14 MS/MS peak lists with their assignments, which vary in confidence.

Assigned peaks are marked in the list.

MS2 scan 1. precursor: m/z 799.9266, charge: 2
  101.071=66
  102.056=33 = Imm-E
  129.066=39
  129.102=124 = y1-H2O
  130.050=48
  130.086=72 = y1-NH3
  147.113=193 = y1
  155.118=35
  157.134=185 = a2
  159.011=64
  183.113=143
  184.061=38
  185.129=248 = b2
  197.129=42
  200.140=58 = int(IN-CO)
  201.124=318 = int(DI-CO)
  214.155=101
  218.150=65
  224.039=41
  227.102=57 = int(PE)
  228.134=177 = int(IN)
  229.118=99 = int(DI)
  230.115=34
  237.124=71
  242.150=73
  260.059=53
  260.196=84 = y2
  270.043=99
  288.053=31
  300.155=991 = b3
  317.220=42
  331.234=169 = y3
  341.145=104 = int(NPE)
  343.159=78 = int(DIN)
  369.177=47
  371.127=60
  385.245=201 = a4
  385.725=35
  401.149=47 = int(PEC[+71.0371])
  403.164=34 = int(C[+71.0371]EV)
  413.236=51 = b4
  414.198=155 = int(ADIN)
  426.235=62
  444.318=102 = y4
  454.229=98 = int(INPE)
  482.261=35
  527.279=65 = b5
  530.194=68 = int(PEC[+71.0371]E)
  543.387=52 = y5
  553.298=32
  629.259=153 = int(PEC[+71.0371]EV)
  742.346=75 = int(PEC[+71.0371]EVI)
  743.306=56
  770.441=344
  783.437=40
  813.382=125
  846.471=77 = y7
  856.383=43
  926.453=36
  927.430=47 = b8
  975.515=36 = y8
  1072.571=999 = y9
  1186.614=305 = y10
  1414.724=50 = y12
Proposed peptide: IADINPEC[+71.0371]EVIALK
Est. probability: 0.90
Not ruled out: none

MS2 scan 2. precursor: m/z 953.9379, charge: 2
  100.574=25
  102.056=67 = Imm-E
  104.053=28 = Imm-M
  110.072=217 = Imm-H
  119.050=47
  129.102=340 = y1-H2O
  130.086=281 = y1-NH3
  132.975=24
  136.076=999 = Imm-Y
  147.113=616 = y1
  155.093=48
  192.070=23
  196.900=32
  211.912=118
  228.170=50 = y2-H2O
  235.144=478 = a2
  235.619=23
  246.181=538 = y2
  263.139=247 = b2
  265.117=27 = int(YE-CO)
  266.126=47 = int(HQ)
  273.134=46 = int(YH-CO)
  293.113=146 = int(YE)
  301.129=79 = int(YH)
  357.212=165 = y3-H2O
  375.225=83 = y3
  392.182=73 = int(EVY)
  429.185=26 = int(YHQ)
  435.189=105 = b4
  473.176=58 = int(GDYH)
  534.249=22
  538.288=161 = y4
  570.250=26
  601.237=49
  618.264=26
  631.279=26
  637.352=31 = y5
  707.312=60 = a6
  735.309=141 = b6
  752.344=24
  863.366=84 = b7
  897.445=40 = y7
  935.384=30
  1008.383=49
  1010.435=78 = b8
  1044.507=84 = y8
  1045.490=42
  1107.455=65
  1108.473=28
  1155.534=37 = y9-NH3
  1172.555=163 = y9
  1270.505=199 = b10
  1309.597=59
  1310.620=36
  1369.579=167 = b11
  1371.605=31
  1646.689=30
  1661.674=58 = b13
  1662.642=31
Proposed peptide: YVGDYHQFMEVYEVK
Est. probability: 0.99
Not ruled out: none
Molecular formula: C89H123N19O26S | Cleavages seen: 10 of 14 | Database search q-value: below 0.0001

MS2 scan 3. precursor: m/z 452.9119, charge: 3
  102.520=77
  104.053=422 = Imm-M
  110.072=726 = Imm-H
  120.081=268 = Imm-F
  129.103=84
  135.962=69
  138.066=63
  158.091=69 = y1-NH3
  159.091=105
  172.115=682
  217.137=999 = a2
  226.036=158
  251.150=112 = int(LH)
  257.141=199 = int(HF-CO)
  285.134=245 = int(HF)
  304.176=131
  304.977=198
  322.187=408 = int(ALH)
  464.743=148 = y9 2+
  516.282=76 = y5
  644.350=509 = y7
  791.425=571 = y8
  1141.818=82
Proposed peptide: MIALHFGAGNIGR
Est. probability: 0.90
Not ruled out: none
Molecular formula: C60H97N19O15S | Cleavages seen: 4 of 12 | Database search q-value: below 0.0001

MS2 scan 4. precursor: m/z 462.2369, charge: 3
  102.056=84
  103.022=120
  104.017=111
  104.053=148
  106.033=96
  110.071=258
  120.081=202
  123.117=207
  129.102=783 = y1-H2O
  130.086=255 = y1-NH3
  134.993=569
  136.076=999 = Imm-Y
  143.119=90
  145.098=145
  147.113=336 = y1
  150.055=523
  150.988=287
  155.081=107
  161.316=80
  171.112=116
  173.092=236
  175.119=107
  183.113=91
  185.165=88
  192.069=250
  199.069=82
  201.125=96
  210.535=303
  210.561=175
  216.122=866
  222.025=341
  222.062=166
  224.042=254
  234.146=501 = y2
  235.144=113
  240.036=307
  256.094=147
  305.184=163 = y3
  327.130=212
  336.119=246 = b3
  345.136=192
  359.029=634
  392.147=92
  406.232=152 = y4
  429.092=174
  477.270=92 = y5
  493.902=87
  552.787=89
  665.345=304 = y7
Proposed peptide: YGDTAVLSTATASK
Est. probability: 0.99
Not ruled out: none
Molecular formula: C59H97N15O23 | Cleavages seen: 7 of 13 | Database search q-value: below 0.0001

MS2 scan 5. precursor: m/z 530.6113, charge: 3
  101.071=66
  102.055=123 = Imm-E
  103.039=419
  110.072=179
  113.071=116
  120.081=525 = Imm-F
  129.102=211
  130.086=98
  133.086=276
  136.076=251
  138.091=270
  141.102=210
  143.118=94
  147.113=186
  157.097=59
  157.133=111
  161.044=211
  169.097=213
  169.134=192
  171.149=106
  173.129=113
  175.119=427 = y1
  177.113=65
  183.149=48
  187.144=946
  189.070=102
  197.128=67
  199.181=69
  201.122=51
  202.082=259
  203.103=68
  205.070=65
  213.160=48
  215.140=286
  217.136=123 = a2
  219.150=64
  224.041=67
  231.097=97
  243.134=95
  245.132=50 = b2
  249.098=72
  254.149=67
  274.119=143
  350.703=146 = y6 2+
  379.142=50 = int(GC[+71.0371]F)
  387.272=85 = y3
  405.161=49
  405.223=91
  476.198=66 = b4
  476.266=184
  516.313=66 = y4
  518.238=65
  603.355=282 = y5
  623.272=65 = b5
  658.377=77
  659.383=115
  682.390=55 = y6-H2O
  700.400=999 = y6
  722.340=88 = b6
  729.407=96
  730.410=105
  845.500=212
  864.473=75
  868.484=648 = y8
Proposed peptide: LMGC[+71.0371]FVPAPSEVIR
Est. probability: 0.90
Not ruled out: none

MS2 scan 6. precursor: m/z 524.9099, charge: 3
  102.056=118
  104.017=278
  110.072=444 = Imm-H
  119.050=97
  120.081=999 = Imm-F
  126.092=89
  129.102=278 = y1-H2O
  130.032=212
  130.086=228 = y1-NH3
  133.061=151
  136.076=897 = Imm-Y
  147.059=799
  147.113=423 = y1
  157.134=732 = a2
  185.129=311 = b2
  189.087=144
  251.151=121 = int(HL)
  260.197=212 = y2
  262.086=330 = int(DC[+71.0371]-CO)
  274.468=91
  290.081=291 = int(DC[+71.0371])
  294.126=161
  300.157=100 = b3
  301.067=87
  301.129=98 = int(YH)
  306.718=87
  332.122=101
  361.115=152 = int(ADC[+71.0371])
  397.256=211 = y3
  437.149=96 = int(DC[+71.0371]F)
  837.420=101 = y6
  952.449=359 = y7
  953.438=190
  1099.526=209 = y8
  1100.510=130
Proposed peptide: IADC[+71.0371]FDYNYHLK
Est. probability: 0.90
Not ruled out: none

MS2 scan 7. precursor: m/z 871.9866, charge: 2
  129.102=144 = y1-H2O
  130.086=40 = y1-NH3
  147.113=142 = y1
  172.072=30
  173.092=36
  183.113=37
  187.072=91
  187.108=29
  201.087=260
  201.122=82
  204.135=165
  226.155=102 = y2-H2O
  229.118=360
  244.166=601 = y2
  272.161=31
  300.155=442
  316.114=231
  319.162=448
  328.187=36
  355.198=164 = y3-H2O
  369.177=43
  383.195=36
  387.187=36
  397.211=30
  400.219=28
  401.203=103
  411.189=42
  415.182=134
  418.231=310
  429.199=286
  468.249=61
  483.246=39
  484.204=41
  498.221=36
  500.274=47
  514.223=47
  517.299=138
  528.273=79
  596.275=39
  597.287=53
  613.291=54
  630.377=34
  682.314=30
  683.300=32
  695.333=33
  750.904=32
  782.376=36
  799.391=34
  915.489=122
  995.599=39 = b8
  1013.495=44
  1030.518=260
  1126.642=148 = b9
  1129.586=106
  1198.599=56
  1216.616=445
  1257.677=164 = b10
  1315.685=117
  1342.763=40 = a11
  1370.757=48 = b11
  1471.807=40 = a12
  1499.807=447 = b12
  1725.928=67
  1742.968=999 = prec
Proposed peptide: KRNEILQLMMIEPK
Est. probability: 0.90
Not ruled out: none
Molecular formula: C76H135N21O21S2 | Cleavages seen: 6 of 13 | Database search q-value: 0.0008

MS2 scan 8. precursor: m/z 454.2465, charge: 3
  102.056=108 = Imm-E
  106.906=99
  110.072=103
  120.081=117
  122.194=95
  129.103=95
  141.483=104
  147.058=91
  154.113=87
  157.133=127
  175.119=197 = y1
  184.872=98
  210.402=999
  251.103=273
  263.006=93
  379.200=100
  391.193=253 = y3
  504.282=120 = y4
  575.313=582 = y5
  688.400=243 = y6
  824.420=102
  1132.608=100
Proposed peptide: QTGC[+71.0371]LVIAISER
Est. probability: 0.90
Not ruled out: none

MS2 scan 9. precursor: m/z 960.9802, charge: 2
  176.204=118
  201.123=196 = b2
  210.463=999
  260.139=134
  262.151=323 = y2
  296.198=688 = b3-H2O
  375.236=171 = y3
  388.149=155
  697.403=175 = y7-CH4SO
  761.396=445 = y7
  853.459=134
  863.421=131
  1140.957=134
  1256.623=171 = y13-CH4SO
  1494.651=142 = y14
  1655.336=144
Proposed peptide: VTILC[+71.0371]TGSQGEPM[+15.9949]AALSR
Est. probability: 0.90
Not ruled out: none

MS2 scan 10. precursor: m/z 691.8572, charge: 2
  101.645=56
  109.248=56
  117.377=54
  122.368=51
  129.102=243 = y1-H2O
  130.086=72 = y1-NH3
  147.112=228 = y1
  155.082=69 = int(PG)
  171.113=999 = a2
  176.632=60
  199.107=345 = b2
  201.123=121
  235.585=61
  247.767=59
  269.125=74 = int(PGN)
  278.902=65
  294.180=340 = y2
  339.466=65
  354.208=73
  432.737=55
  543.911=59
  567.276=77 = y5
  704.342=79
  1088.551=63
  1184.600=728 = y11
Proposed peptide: TPPGNIVHTGDFK
Est. probability: 0.90
Not ruled out: none
Molecular formula: C62H95N17O19 | Cleavages seen: 4 of 12 | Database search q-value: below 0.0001

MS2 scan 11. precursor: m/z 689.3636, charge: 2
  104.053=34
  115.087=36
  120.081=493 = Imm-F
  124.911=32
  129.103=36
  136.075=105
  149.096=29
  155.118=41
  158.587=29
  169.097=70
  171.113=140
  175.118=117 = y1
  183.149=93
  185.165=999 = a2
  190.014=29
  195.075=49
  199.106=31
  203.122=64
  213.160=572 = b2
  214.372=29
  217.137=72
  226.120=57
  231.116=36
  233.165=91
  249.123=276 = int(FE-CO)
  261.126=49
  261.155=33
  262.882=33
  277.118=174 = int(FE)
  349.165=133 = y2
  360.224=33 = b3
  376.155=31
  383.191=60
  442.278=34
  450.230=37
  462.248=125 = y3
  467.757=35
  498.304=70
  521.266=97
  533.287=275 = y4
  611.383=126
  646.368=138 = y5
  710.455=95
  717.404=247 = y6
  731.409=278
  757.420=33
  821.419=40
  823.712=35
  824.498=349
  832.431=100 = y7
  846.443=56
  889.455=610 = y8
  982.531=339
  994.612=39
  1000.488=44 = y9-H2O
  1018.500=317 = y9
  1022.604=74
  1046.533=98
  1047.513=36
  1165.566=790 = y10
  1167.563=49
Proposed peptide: VIFEGDALAIC[+71.0371]R
Est. probability: 0.90
Not ruled out: none

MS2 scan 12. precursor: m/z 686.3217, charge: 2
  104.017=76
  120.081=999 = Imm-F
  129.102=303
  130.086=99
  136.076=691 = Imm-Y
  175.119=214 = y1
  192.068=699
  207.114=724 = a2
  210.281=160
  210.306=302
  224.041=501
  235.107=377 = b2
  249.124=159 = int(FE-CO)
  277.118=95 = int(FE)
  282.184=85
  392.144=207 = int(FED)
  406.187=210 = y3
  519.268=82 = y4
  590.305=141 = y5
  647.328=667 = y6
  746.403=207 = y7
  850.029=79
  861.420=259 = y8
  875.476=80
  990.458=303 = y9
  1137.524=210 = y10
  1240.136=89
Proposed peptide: AYFEDVGALGC[+71.0371]R
Est. probability: 0.90
Not ruled out: none

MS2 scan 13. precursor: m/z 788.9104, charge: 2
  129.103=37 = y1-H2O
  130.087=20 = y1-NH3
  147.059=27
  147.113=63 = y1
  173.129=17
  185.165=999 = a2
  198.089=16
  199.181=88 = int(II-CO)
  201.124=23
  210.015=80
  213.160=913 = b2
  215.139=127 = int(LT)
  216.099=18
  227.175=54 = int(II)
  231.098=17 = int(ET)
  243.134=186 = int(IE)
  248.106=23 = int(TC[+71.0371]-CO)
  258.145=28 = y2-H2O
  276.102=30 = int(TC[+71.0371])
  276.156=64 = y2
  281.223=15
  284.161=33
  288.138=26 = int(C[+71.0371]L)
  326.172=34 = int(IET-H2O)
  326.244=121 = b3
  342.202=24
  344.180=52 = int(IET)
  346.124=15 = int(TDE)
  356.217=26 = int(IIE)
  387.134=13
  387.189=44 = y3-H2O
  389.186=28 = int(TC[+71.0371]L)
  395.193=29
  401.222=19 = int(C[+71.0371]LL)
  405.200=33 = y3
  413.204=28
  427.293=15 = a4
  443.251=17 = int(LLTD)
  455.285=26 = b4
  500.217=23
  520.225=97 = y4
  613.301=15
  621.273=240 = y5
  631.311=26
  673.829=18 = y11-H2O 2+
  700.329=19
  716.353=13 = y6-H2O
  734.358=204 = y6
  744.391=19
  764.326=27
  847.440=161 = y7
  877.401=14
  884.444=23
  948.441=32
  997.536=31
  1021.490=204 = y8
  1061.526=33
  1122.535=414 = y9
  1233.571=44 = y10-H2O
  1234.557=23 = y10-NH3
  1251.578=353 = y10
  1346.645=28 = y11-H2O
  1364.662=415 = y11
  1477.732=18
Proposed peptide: VIIETC[+71.0371]LLTDEEK
Est. probability: 0.90
Not ruled out: none

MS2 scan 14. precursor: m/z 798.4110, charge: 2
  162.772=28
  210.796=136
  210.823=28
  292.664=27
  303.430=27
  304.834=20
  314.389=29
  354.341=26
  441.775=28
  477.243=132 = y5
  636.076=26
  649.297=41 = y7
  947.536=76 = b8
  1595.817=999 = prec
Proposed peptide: RKVTVFTDGDGGTSR
Est. probability: 0.60
Not ruled out: none

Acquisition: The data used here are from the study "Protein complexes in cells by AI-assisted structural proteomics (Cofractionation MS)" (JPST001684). Taxon: Bacillus subtilis subsp. subtilis str. 168. For digestion, trypsin was used. Measurements were performed with Q Exactive as the instrument.